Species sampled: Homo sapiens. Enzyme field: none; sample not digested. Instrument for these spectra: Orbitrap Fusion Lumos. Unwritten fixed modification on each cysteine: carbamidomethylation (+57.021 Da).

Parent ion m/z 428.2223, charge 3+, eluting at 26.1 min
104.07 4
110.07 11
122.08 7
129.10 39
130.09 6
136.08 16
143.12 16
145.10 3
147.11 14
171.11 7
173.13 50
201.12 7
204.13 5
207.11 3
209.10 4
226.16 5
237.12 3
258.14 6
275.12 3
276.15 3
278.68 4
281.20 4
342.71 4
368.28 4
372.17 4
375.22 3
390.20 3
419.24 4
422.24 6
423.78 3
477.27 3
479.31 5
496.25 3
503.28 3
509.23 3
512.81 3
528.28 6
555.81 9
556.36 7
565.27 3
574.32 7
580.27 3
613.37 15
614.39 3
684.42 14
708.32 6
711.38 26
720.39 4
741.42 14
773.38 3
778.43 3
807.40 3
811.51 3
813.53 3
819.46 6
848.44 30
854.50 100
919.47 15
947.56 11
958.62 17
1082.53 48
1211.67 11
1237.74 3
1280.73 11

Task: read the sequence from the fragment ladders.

For the precursor at m/z 428.2223 in charge state 3+, the neutral mass is 1281.645 Da.

From a start of water plus a proton (19.018), the y ions read from the C-terminal end:
y1 147.11: +128.09 = K
y2 276.15: +129.04 = E
y3 375.22: +99.07 = V
y4 503.28: +128.06 = Q
y5 574.32: +71.04 = A
y6 711.38: +137.06 = H
y7 848.44: +137.06 = H
y8 919.47: +71.03 = A
y9 1082.53: +163.06 = Y
Beyond the last y ion, up to the whole peptide (MH+): 200.12 = a gap (could be L/I + S, or T + V, in either order)

Together the steps give [200.12 Da]YAHHAQVEK, with each open stretch written as its mass.

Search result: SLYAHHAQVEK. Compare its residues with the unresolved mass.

SL weighs 200.116, for the gap of 200.12.
Peptide mass: 1281.647 Da (calculated).

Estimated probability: 99%
Matched peaks: immonium H = 110.07, y1-H2O = 129.10, y1-NH3 = 130.09, immonium Y = 136.08, y1 = 147.11, a2 = 173.13, b2 = 201.12, y2-H2O = 258.14, y2 = 276.15, int. YAH = 372.17, y3 = 375.22, y4 = 503.28, int. YAHH = 509.23, y5 = 574.32, y6 = 711.38, y7 = 848.44, y8 = 919.47, y9 = 1082.53